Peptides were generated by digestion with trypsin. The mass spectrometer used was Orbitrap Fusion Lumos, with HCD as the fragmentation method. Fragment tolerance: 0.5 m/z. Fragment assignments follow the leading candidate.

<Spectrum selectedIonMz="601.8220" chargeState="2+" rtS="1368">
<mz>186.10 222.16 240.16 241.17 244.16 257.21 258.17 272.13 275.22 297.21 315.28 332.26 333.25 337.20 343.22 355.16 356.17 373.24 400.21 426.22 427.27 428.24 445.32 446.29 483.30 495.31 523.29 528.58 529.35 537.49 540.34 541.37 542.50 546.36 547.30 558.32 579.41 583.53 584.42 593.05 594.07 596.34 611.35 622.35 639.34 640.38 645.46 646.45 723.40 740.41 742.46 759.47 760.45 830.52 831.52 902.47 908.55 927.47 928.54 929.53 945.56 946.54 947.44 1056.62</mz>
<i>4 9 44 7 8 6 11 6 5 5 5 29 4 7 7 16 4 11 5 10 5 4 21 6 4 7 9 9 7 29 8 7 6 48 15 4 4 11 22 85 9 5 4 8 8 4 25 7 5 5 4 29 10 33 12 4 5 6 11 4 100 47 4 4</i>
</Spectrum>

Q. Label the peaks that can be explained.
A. 275.22 -> y_2 +QK, 332.26 -> y_3 +G, 445.32 -> y_4 +L, 546.36 -> y_5 +T, 645.46 -> y_6 +V, 759.47 -> y_7 +N, 830.52 -> y_8 +A, 945.56 -> y_9 +D, 537.49 -> y_10++ +K, 258.17 -> b_2 +EK, 373.24 -> b_3 +D, 558.32 -> b_5 +AN, 928.54 -> b_9, 257.21 -> y_2-H2O, 315.28 -> y_3-NH3, 742.46 -> y_7-NH3, 927.47 -> y_9-H2O, 240.16 -> b_2-H2O, 355.16 -> b_3-H2O, 426.22 -> b_4-H2O, 540.34 -> b_5-H2O, 639.34 -> b_6-H2O, 740.41 -> b_7-H2O, 593.05 -> parent-H2O++, 446.29 -> y_4 13C, 547.30 -> y_5 13C, 646.45 -> y_6 13C, 760.45 -> y_7 13C, 831.52 -> y_8 13C, 929.53 -> b_9 13C, 946.54 -> y_9 13C

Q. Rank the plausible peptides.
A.
1. EKDANVTLGQK | very high, 99%

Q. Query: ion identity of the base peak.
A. m/z 945.56, ion y_9, the last 9 residues (DANVTLGQK), charge 1+.

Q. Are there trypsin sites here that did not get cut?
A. The chain stayed uncut after K2, which makes 1.

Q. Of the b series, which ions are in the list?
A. b2, b3, b5 and b9.

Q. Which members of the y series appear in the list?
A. y2, y3, y4, y5, y6, y7, y8, y9 and y10.